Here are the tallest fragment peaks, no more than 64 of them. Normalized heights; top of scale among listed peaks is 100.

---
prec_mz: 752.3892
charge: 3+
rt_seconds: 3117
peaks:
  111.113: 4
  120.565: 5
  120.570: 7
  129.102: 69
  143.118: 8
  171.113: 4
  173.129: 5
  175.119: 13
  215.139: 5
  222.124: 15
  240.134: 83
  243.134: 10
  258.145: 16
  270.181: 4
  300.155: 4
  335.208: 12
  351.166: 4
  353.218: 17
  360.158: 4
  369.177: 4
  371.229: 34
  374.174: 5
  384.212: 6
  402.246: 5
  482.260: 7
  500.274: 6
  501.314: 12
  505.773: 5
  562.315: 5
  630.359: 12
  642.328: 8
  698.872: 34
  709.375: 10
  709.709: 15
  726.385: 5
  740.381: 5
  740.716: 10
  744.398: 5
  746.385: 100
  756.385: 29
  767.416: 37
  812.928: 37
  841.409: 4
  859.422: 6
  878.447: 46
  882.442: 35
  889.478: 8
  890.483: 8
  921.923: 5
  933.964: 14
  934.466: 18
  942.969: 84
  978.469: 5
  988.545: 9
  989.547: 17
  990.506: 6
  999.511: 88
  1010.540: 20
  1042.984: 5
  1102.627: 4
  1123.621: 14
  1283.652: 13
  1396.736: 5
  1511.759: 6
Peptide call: EKIEMLDLC(cam)LKDHEVNIR 99%
Modifications: carbamidomethylation on C9; Theoretical neutral mass: 2254.1450 Da; Error: +0.4 ppm; Intensity explained: 81%; Order not fixed by the main ion series: N16-I17
Annotated peaks: [(175.119, "y1"), (402.246, "y3"), (501.314, "y4"), (630.359, "y5"), (767.416, "y6"), (384.212, "y6^2+"), (882.442, "y7"), (1010.540, "y8"), (505.773, "y8^2+"), (1123.621, "y9"), (562.315, "y9^2+"), (1283.652, "y10"), (642.328, "y10^2+"), (1396.736, "y11"), (698.872, "y11^2+"), (1511.759, "y12"), (756.385, "y12^2+"), (812.928, "y13^2+"), (878.447, "y14^2+"), (942.969, "y15^2+"), (999.511, "y16^2+"), (709.375, "y17^3+"), (258.145, "b2"), (371.229, "b3"), (500.274, "b4"), (744.398, "b6"), (859.422, "b7"), (933.964, "y15-18^2+"), (990.506, "y16-18^2+"), (240.134, "b2-18"), (120.570, "b2-18^2+"), (353.218, "b3-18"), (482.260, "b4-18"), (726.385, "b6-18"), (841.409, "b7-18"), (746.385, "prec-18^3+"), (215.139, "internal-IE-28"), (243.134, "internal-IE"), (360.158, "internal-MLD"), (374.174, "internal-IEM"), (709.709, "y17^3+ isotope"), (934.466, "y15-18^2+ isotope")]

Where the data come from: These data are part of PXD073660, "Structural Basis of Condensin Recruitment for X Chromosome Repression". The sample was obtained from Caenorhabditis elegans. Digestion was done with trypsin. Recorded on Orbitrap Ascend.